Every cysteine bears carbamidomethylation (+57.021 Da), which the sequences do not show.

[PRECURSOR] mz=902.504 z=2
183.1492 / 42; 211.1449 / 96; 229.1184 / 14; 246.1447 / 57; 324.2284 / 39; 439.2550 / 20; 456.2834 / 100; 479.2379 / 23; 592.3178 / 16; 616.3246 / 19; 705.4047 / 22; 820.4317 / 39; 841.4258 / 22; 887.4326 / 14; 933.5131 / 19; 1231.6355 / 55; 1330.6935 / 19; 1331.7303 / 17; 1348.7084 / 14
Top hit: NNIHILDLSQTVPLLN - highly likely
Formula: C80H134N22O25; Monoisotopic mass: 1802.9890 Da; Intensity explained: 92%; Cleavages seen: 7 of 15; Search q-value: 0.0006; Protein match: Small ribosomal subunit protein uS2 (rpsB, Q57CX7); Position in protein: 38-53; Organism: Brucella abortus; Precursor neutral mass: 1802.993 Da; Peptide ends: one end was not made by the enzyme; Residues the ladder does not order: N1-H4, S9-V12, P13-L14, L15-N16
Marked peaks: 456.2834 -> y4, 211.1449 -> int PL, 246.1447 -> y2, 1231.6355 -> b11-H2O, 183.1492 -> int PL-CO, 324.2284 -> int PLL, 820.4317 -> b7, 479.2379 -> b4, 705.4047 -> b6, 439.2550 -> y4-NH3, 1330.6935 -> b12-H2O, 933.5131 -> b8, 616.3246 -> b11-H2O²⁺, 592.3178 -> b5, 229.1184 -> y2-NH3, 1348.7084 -> b12

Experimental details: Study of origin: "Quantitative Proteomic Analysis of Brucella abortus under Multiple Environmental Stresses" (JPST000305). The biological material was derived from Brucella abortus. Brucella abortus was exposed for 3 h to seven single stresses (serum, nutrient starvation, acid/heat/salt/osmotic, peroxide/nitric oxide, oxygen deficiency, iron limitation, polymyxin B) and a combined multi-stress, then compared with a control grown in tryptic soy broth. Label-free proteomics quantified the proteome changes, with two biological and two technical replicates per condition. Sample conditions: strain: 104-M; material: cells. The enzyme used for digestion was trypsin. The mass spectrometer used for acquisition was Q Exactive.